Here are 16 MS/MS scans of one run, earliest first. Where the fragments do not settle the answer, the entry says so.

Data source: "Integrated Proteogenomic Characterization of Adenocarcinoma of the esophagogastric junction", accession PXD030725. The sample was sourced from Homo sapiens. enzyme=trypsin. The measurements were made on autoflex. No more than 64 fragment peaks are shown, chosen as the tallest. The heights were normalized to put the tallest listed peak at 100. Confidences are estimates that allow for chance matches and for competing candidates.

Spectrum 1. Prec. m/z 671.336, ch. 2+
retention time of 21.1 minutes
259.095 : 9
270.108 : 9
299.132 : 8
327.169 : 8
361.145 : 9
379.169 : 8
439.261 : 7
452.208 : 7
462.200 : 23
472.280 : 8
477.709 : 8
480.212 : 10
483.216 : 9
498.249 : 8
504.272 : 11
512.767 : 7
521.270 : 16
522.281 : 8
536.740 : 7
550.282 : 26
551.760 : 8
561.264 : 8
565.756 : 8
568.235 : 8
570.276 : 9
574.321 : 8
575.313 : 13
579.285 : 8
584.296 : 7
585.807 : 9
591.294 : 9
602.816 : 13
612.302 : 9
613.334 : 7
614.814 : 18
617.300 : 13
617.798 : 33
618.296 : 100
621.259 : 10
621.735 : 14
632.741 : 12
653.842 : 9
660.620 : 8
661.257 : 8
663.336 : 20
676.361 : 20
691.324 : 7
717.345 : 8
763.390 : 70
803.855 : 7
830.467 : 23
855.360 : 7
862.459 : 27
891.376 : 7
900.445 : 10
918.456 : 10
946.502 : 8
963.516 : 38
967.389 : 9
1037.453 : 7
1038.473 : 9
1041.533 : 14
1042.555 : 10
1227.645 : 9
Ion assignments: 361.145 is b3-H2O, 462.200 is b4-H2O, 480.212 is b4, 504.272 is y4, 561.264 is b5-H2O, 575.313 is y5, 579.285 is b5, 676.361 is y6, 763.390 is y7, 862.459 is y8, 946.502 is y9-NH3, 963.516 is y9, 1037.453 is b10-NH3
Possible sequences:
- YSQTVSTASELR | 0.99

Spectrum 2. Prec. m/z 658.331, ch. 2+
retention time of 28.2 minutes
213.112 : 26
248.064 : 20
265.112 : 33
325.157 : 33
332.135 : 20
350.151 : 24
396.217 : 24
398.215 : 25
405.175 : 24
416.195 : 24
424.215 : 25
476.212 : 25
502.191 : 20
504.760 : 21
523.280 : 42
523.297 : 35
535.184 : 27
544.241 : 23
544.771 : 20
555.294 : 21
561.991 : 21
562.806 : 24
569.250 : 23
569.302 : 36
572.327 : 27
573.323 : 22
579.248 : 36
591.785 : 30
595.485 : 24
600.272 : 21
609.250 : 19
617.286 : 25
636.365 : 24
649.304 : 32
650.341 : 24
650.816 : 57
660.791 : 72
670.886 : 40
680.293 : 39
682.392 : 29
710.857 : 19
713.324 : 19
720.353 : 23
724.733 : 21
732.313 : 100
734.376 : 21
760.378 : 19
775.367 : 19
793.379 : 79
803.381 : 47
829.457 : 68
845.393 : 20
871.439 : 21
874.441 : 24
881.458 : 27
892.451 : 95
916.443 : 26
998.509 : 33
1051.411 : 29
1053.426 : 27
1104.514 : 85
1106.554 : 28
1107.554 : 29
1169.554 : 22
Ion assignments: 325.157 is b3, 332.135 is y6-NH3 2+, 396.217 is a4, 424.215 is b4, 476.212 is int ITC[Carbamidomethyl]T, 523.280 is b5, 544.771 is y10 2+, 579.248 is y5, 636.365 is b6, 680.293 is y6, 775.367 is y7-H2O, 793.379 is y7, 874.441 is y8-H2O, 892.451 is y8, 998.509 is b9, 1169.554 is b11
Possible sequences:
- QVD[Dehydrated]VVITC[Carbamidomethyl]TGNK | 0.75

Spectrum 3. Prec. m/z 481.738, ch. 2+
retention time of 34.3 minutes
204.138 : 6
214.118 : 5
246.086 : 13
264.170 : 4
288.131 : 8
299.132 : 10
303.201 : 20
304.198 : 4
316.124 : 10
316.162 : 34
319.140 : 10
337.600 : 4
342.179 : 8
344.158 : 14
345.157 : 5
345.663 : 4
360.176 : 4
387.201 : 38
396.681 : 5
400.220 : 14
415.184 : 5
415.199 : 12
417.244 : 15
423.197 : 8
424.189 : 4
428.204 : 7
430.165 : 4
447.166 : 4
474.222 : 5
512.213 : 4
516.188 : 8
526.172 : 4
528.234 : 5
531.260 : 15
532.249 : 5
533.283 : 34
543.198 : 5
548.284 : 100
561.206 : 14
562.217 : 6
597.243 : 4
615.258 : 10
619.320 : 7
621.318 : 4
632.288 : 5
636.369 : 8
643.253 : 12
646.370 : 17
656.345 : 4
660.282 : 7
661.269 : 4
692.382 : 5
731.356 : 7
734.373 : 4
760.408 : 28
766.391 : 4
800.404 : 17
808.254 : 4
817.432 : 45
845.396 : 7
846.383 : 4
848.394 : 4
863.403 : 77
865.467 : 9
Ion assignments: 214.118 is int NV, 303.201 is y3, 316.162 is a3, 344.158 is b3, 345.157 is int MNV, 387.201 is a4, 400.220 is y4-NH3, 415.199 is b4, 417.244 is y4, 447.166 is int N[Ammonia-loss]FAM, 531.260 is y5-NH3, 548.284 is y5, 619.320 is y6, 632.288 is a6, 643.253 is b6-NH3, 660.282 is b6, 766.391 is y7, 846.383 is y8-NH3, 863.403 is y8
Possible sequences:
- VN[Ammonia-loss]FAMNVGK | 0.65

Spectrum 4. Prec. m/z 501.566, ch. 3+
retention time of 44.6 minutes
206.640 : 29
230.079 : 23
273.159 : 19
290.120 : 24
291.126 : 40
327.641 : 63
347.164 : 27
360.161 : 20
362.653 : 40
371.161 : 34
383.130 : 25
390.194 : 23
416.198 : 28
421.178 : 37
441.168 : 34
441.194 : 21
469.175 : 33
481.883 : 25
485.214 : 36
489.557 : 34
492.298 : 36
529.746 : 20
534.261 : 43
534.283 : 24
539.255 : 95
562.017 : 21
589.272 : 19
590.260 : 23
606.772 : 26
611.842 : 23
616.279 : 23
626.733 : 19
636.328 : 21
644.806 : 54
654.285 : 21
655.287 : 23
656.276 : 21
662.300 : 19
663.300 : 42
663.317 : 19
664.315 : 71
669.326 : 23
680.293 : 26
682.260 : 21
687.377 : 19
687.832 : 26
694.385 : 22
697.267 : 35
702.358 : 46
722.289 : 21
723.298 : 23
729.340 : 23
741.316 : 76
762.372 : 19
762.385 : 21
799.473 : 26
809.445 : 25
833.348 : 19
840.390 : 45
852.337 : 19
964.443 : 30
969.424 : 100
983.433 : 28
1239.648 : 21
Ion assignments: 273.159 is b2, 290.120 is y2-NH3, 327.641 is b5 2+, 371.161 is b6 2+, 416.198 is y7-H2O 2+, 421.178 is y3, 485.214 is b8 2+, 534.261 is y4, 539.255 is b4, 590.260 is b10-NH3 2+, 606.772 is y10-H2O 2+, 654.285 is b5, 663.317 is y5, 680.293 is y11-H2O 2+, 723.298 is b6-H2O, 741.316 is b6, 762.385 is y6, 840.390 is b7, 964.443 is y8, 969.424 is b8
Possible sequences:
- [Delta:H(2)C(2)]-VFEHDSVELNC[Carbamidomethyl]K | 0.75

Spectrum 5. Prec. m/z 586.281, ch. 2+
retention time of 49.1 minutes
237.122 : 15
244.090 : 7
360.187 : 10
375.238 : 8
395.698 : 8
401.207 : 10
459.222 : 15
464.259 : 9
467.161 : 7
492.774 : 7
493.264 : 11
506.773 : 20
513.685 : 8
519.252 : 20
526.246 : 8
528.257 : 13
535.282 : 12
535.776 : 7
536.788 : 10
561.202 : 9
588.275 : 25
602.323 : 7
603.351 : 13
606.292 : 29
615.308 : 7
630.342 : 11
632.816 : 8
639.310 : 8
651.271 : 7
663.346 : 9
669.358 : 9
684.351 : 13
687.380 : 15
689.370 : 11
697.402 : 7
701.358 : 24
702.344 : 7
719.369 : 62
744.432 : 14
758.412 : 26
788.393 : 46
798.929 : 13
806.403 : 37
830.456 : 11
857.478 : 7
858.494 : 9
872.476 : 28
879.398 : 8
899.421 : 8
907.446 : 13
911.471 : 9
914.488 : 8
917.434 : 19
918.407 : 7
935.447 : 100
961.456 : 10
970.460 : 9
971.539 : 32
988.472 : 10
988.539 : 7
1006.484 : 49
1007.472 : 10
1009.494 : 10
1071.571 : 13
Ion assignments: 237.122 is y2, 360.187 is b6 2+, 459.222 is b8-H2O 2+, 519.252 is b4, 588.275 is b5-H2O, 606.292 is b5, 701.358 is b6-H2O, 702.344 is b6-NH3, 719.369 is b6, 788.393 is b7-H2O, 806.403 is b7, 907.446 is a8, 917.434 is b8-H2O, 918.407 is b8-NH3, 935.447 is b8, 988.472 is b9-H2O, 1006.484 is b9
Possible sequences:
- KNFESLSEAF | 0.99

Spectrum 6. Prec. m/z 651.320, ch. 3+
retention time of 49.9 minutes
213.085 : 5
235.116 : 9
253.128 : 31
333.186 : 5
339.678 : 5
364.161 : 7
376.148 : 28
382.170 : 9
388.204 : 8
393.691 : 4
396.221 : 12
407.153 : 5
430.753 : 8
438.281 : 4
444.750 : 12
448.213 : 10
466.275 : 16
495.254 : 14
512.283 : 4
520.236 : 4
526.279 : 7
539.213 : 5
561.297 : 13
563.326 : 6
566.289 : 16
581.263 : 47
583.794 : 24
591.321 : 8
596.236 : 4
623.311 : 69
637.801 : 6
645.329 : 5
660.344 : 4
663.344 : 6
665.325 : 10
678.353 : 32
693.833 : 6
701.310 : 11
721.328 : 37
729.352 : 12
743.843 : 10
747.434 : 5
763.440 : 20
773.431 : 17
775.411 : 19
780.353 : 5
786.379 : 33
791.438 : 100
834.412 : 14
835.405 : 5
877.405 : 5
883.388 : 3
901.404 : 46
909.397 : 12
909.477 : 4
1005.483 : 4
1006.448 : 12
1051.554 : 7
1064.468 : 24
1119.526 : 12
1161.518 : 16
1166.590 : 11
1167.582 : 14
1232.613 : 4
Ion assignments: 339.678 is y6 2+, 396.221 is y7 2+, 444.750 is y8 2+, 591.321 is y5, 660.344 is y6-H2O, 678.353 is y6, 693.833 is y12-H2O 2+, 773.431 is y7-H2O, 791.438 is y7, 1064.468 is b9, 1161.518 is b10
Possible sequences:
- LSIM[Oxidation]SIENC[Carbamidomethyl]PLSHLPPQ | 0.45

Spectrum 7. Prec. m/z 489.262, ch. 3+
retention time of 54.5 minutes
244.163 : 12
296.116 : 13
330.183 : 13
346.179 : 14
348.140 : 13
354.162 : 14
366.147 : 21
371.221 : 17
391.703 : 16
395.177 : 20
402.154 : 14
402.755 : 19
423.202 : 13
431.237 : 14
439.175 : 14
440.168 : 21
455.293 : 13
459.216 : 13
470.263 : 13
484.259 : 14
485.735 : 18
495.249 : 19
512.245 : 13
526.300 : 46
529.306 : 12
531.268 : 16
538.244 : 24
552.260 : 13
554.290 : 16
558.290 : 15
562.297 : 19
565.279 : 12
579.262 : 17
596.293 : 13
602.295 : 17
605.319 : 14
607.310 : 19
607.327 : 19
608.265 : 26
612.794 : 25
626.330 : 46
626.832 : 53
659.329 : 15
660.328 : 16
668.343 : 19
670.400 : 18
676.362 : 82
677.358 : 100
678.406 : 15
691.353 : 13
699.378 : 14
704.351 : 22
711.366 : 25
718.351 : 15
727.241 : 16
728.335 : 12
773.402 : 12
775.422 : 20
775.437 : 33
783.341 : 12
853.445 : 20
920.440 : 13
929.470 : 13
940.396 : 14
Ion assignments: 346.179 is b5 2+, 431.237 is b7 2+, 526.300 is a4, 554.290 is b4, 596.293 is b10 2+, 605.319 is y5, 607.310 is y10 2+, 659.329 is y6-NH3, 660.328 is b11 2+, 676.362 is y6, 691.353 is b5, 775.437 is y7
Possible sequences:
- [Delta:H(2)C(2)]-ILDWHVANTDKK | 0.85

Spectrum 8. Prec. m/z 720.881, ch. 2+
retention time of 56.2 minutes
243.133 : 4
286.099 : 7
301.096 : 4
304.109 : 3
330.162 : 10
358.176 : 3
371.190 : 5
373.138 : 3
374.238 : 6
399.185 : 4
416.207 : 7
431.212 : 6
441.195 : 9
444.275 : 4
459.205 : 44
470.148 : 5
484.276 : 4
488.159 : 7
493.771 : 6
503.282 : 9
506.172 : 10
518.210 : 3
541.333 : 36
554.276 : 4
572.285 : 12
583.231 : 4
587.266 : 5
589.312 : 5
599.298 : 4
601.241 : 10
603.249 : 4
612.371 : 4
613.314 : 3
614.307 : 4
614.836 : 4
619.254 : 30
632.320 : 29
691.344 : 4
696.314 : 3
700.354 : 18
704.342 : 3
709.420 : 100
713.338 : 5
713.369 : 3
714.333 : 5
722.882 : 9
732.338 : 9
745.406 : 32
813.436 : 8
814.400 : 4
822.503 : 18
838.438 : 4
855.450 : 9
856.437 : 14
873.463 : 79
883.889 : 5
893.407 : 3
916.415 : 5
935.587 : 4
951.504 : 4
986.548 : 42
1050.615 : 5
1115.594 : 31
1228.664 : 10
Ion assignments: 286.099 is b3-H2O, 304.109 is b3, 373.138 is b4-H2O, 444.275 is y4, 488.159 is b5-H2O, 506.172 is b5, 541.333 is y5, 601.241 is b6-H2O, 612.371 is y6, 619.254 is b6, 704.342 is a7, 709.420 is y7, 714.333 is b7-H2O, 732.338 is b7, 822.503 is y8, 935.587 is y9, 1050.615 is y10
Possible sequences:
- DSTSDLIPAPPLSK | 0.99

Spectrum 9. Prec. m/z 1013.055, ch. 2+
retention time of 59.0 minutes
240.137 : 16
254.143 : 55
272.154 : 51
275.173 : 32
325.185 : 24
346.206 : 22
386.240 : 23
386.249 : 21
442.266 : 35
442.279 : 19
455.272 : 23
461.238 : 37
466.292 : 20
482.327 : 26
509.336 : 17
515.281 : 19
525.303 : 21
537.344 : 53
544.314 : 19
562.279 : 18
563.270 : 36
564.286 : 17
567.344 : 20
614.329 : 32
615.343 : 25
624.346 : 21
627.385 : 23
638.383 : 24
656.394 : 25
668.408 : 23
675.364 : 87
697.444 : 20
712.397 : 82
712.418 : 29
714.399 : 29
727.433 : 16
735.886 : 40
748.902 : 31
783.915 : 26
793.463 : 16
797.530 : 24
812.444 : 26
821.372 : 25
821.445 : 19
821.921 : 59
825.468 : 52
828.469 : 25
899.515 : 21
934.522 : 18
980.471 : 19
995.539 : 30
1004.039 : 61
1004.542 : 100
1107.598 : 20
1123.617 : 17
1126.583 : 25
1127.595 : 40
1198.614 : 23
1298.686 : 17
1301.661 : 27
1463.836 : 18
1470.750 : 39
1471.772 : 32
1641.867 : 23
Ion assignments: 275.173 is y2, 346.206 is y3, 442.266 is b5, 461.238 is y4, 537.344 is b6-H2O, 562.279 is y5, 638.383 is b7-H2O, 656.394 is b7, 675.364 is y6, 727.433 is b8, 735.886 is y14 2+, 783.915 is y15-NH3 2+, 828.469 is b9, 899.515 is b10, 1004.039 is precursor-H2O 2+, 1004.542 is precursor-NH3 2+, 1126.583 is y10, 1298.686 is y12, 1463.836 is b15, 1470.750 is y14
Possible sequences:
- ASLIGLTATATNHVLTDAQK | 0.99

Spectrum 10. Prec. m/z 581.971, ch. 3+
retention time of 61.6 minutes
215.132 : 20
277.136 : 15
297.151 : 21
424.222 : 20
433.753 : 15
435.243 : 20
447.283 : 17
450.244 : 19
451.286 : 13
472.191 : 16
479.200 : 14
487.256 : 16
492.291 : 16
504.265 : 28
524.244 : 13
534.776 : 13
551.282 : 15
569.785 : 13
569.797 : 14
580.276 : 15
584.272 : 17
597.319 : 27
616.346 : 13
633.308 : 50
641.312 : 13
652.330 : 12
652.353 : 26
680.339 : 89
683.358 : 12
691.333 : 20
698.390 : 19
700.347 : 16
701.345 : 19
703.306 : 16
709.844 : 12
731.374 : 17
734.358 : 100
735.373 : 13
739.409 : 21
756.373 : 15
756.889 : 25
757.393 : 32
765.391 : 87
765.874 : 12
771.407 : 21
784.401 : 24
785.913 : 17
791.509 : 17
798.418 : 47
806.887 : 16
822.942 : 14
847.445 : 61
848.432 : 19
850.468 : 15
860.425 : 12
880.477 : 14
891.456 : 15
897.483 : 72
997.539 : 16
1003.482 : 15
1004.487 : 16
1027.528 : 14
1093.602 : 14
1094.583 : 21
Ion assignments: 424.222 is y7 2+, 504.265 is y4, 633.308 is y5, 680.339 is y11 2+, 700.347 is y12-NH3 2+, 734.358 is y6, 756.889 is y13-NH3 2+, 757.393 is y13-NH3 2+ iso1, 765.391 is y13 2+, 798.418 is b7, 847.445 is y7, 897.483 is b8, 1093.602 is b10-H2O
Possible sequences:
- TLLGHEFVLTEELDK | 0.99

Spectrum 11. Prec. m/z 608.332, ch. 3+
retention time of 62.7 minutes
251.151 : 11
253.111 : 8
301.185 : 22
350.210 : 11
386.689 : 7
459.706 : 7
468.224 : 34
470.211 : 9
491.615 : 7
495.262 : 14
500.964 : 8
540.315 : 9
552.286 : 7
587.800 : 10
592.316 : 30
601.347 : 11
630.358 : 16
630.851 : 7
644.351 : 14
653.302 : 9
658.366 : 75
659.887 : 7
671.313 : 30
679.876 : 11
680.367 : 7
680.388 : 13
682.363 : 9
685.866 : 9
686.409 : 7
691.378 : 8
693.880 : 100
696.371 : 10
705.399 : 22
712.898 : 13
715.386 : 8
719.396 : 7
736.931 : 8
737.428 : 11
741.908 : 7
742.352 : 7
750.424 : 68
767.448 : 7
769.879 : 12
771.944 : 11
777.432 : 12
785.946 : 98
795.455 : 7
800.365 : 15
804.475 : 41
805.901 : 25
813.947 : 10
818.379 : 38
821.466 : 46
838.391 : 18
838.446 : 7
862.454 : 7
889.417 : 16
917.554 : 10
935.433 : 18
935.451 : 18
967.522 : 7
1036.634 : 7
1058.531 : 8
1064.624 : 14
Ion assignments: 251.151 is int LH, 470.211 is int FHNA, 592.316 is b5, 601.347 is b10 2+, 658.366 is b11 2+, 680.367 is y12 2+, 693.880 is b12 2+, 705.399 is b6, 741.908 is b13-NH3 2+, 742.352 is y7-NH3, 750.424 is b13 2+, 777.432 is b14-NH3 2+, 785.946 is b14 2+, 804.475 is b7, 821.466 is b15 2+, 862.454 is y15 2+, 889.417 is y8-NH3, 917.554 is b8, 1064.624 is b9
Possible sequences:
- VLHNQLVLFHNAIAAY | 0.99

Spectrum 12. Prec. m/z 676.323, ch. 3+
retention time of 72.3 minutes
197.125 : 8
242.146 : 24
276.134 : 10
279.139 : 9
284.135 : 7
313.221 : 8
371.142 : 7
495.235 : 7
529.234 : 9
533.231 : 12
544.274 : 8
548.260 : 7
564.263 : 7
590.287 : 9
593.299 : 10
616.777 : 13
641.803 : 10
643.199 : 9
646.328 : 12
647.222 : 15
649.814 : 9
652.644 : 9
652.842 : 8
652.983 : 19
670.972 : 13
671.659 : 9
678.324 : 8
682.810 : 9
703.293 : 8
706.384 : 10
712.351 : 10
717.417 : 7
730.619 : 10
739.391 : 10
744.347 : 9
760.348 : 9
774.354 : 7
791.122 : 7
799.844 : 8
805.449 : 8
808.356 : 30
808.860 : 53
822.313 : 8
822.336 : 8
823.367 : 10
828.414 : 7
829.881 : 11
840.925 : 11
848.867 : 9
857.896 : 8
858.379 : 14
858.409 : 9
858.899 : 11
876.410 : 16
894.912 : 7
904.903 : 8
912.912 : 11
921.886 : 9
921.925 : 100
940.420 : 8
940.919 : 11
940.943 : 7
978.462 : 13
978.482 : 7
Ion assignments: 242.146 is b3, 533.231 is y4, 646.328 is y5, 652.644 is y17 3+, 652.983 is y17 3+ iso1, 703.293 is y11 2+, 760.348 is y6-NH3, 799.844 is y13-NH3 2+, 808.356 is y13 2+, 808.860 is y13 2+ iso1, 857.896 is y14 2+, 912.912 is y16-H2O 2+, 921.925 is y16 2+, 940.420 is y7, 978.462 is y17 2+
Possible sequences:
- AIGAVPLIQGEYMIPC[Carbamidomethyl]EK + a calcium ion in place of two protons (+37.947 Da) (site open) | 0.90

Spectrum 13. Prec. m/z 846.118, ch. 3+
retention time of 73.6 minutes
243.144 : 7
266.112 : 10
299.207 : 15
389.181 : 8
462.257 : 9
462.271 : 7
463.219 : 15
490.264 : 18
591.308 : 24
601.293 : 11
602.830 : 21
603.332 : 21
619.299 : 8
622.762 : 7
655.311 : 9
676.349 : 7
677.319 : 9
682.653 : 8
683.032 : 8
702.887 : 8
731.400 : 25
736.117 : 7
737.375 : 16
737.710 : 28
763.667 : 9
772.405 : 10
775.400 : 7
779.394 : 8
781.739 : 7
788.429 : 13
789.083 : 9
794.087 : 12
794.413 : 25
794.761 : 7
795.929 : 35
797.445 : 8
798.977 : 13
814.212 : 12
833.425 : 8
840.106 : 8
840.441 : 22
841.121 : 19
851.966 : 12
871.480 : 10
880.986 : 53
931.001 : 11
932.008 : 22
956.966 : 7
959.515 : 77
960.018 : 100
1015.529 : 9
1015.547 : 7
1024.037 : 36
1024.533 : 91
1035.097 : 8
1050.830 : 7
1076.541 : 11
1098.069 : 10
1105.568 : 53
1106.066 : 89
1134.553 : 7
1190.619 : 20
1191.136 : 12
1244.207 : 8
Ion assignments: 462.271 is a5, 463.219 is int GLYE, 490.264 is b5, 591.308 is a6, 601.293 is b6-H2O, 602.830 is y10 2+, 603.332 is y10 2+ iso1, 619.299 is b6, 702.887 is y12 2+, 731.400 is y13 2+, 772.405 is y6, 794.087 is y22 3+, 833.425 is b17 2+, 840.106 is precursor-H2O 3+, 840.441 is precursor-NH3 3+, 851.966 is y15 2+, 871.480 is y7, 931.001 is y17 2+, 959.515 is y18 2+, 960.018 is y18 2+ iso1, 1015.529 is y19-NH3 2+, 1024.037 is y19 2+, 1105.568 is y20 2+, 1106.066 is y20 2+ iso1, 1190.619 is y22 2+
Possible sequences:
- GVGLYEGTGLQGSLPVHVFEALHR | 0.90

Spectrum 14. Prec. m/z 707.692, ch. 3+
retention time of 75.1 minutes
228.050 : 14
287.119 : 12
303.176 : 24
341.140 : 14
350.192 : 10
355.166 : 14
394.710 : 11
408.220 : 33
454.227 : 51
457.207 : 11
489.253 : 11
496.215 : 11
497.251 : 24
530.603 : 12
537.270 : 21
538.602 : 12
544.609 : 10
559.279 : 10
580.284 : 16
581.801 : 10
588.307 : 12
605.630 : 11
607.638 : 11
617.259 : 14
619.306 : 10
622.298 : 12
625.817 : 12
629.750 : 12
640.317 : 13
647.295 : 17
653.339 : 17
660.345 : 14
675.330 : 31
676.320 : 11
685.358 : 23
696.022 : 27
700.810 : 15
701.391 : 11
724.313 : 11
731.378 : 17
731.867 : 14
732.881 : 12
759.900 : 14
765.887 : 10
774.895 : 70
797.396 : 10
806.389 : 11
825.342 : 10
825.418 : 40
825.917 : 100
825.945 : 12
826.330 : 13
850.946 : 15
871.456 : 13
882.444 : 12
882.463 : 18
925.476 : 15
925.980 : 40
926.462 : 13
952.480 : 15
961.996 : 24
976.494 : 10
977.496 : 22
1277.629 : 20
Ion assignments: 287.119 is y2, 355.166 is y6-NH3 2+, 454.227 is b5-H2O, 497.251 is y4, 581.801 is y10 2+, 731.378 is y13 2+, 765.887 is y14-H2O 2+, 774.895 is y14 2+, 825.418 is y15 2+, 925.476 is y17 2+, 952.480 is y18-NH3 2+, 976.494 is y8, 977.496 is b19-H2O 2+, 1277.629 is y11
Possible sequences:
- EAASLTSLADSVHLQTPLHM | 0.90

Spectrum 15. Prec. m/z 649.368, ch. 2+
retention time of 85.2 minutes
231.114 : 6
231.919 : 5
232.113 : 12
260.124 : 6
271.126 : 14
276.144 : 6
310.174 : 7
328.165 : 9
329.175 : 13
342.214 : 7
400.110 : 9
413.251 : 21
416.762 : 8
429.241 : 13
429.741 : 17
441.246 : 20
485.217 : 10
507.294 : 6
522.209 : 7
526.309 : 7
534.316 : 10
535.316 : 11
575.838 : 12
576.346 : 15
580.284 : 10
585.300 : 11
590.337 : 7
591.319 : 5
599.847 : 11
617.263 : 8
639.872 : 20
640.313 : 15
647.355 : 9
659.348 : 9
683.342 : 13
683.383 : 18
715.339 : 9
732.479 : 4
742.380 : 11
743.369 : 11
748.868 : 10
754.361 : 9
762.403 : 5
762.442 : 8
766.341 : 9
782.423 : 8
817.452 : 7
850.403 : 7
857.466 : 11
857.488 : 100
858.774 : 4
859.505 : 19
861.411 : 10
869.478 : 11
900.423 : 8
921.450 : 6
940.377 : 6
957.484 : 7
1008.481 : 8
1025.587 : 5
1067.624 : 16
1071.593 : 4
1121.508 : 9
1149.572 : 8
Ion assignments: 231.114 is b2, 328.165 is b3, 429.241 is y8 2+, 441.246 is b4, 534.316 is y10 2+, 590.337 is y5, 647.355 is y6, 857.488 is y8, 1067.624 is y10
Possible sequences:
- [Delta:H(2)C(2)]-FGPIPLGSLGWK | 0.35

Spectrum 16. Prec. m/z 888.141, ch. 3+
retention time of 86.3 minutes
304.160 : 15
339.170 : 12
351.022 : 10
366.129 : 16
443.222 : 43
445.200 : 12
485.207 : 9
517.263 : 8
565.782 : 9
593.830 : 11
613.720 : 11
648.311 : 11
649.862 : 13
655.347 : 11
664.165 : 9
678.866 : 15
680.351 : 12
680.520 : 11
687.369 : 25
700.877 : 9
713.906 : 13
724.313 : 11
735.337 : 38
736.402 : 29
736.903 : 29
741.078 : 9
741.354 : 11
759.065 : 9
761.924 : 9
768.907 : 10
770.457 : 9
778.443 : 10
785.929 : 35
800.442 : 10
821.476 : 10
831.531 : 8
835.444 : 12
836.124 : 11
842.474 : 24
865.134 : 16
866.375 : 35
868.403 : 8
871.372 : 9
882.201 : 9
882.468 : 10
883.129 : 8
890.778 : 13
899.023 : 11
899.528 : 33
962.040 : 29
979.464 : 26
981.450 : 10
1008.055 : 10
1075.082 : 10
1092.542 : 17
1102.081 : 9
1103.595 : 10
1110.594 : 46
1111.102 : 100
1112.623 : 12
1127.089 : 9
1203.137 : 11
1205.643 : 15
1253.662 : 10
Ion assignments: 304.160 is y2, 443.222 is b5, 517.263 is y4, 648.311 is y5, 724.313 is b8-NH3, 735.337 is y6, 736.402 is b15 2+, 736.903 is b15 2+ iso1, 741.354 is b8, 785.929 is b16 2+, 835.444 is y23 3+, 842.474 is b17 2+, 866.375 is y7, 882.468 is precursor-NH3 3+, 899.023 is b18 2+, 979.464 is y8, 1008.055 is b20 2+, 1092.542 is y9, 1102.081 is y20-NH3 2+, 1110.594 is y20 2+, 1111.102 is y20 2+ iso1, 1203.137 is y22 2+
Possible sequences:
- ASVNAPSNPPRPAIVVLLMSMVNER | 0.90